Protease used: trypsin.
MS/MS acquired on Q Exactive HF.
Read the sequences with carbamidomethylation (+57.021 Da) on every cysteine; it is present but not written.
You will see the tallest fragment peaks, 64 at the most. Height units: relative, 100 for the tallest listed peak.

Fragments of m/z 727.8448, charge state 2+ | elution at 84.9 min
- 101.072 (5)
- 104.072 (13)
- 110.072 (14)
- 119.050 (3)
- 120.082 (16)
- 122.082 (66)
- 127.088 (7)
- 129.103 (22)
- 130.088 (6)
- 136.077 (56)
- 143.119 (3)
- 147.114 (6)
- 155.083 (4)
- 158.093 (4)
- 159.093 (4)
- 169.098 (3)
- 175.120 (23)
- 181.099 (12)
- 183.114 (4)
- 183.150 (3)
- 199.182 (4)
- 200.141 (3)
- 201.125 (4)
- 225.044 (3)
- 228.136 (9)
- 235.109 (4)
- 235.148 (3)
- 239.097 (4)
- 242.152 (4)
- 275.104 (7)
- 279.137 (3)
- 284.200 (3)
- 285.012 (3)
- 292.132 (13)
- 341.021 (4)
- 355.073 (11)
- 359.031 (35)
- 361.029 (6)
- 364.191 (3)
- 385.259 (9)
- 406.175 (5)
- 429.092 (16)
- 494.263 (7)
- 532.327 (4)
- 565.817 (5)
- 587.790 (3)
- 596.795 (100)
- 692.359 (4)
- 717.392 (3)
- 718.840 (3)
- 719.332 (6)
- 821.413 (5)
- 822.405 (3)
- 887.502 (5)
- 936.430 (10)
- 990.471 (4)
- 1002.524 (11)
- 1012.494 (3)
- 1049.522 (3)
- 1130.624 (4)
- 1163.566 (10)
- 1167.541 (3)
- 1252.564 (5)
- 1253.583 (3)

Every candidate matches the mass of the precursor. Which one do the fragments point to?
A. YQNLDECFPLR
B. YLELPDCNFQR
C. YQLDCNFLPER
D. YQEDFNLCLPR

Result: A, YQNLDECFPLR.

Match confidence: secure, 99%
Labelled peaks:
- immonium Q, 101.072
- immonium F, 120.082
- immonium Y, 136.077
- y1-NH3+, 158.093
- y1+, 175.120
- b2-NH3+, 275.104
- b2+, 292.132
- y3+, 385.259
- b3+, 406.175
- y4+, 532.327
- y5+, 692.359
- precursor-H2O++, 718.840
- precursor-NH3++, 719.332
- y6+, 821.413
- y7+, 936.430
- y8+, 1049.522
- y9+, 1163.566